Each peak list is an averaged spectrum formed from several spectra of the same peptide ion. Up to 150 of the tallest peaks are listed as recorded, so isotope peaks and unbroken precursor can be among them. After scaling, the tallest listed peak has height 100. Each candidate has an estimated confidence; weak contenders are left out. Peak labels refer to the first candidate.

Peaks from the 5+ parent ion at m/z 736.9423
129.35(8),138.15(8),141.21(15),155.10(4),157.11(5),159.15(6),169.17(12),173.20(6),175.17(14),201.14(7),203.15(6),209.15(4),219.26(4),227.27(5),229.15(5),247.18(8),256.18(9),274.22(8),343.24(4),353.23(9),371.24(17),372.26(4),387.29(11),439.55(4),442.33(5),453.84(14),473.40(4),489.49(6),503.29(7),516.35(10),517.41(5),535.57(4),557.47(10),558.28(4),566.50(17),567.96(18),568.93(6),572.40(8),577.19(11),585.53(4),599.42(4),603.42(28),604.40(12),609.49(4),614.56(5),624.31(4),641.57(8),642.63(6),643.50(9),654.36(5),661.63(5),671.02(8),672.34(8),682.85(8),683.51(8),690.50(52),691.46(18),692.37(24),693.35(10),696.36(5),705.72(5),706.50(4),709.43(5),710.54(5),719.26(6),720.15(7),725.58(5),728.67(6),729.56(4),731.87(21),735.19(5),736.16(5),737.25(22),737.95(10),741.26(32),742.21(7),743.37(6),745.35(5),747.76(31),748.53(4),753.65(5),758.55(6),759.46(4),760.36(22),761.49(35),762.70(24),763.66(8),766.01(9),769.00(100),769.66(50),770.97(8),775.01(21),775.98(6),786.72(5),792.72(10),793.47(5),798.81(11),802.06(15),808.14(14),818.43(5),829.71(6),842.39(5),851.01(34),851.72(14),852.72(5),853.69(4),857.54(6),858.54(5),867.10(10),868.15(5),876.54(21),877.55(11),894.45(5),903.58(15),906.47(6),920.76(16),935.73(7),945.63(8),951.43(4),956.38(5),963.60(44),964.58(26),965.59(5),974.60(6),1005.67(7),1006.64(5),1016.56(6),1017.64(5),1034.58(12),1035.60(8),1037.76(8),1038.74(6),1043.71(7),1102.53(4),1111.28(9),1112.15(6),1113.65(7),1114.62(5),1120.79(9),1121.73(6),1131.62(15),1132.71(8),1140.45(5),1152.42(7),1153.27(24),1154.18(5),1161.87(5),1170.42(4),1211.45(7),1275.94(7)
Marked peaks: y1 at 175.17, y2 at 274.22, y3 at 387.29, y4 at 516.35, y5 at 603.42, y6 at 690.50, y7 at 761.49, y8 at 876.54, y9 at 963.60, y10 at 1034.58, y11 at 1131.62, y11++ at 566.50, b2 at 219.26, b8 at 906.47, b8++ at 453.84, b10++ at 567.96, b15++ at 867.10, b18++ at 1037.76, b18+++ at 692.37, b19++ at 1111.28, b19+++ at 741.26, b20+++ at 775.01, b22+++ at 851.01, y2-H2O at 256.18, y10-H2O at 1016.56, y11-H2O at 1113.65, b2-H2O at 201.14, y5 isotope at 604.40, y6 isotope at 691.46, y8 isotope at 877.55, y9 isotope at 964.58, y10 isotope at 1035.60, y11 isotope at 1132.71
Best match: AM[+15.9949]GQHVEHVEFEGQHHGFFTVEPASDASSELVR
Confidence in the match: firm, 98%
Modifications: oxidation on M2; Elemental formula: C160H234N46O53S; Theoretical neutral mass: 3679.6750 Da; Matched intensity: 35%; Residues the ladder does not order: A1-M2, G3-H8, V9-E10, F11-H15, H16-F18, V21-E22

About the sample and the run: The biological source of the sample is Zea mays. The experiment used HCD for fragmentation. Fragment tolerance: 0.5 m/z.